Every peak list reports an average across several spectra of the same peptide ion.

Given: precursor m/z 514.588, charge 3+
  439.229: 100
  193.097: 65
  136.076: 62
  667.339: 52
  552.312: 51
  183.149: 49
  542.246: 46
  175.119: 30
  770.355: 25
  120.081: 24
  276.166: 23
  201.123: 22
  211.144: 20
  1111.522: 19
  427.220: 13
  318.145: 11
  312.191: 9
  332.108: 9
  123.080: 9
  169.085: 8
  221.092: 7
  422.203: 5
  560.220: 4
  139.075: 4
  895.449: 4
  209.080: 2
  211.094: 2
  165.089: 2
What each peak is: [(175.119, "y1 +R"), (276.166, "y2 +T"), (439.229, "y3 +Y"), (552.312, "y4 +I"), (667.339, "y5 +D"), (895.449, "y7 +DL"), (1111.522, "y9 +TD"), (221.092, "b2 +GY"), (318.145, "b3 +P"), (422.203, "y3-NH3"), (193.097, "a2"), (183.149, "int PI-CO"), (211.144, "int PI"), (312.191, "int PIT"), (332.108, "int TDD"), (427.220, "int PITD"), (542.246, "int PITDD"), (136.076, "immonium Y")]
Potential peptides:
- GYPITDDLDIYTR (confidence 99%)
Formula: C69H104N16O24; Calculated mass: 1540.7409 Da; Explained intensity: 85%; Cleavages seen: 9 of 12; Protein match: Outer membrane protein A (ompA, P0A910); Position in protein: 105-117; Species: Escherichia coli; Order not fixed by the main ion series: G1-Y2, T5-D6, D7-L8

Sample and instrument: Sample from Escherichia coli. Frag. method: HCD.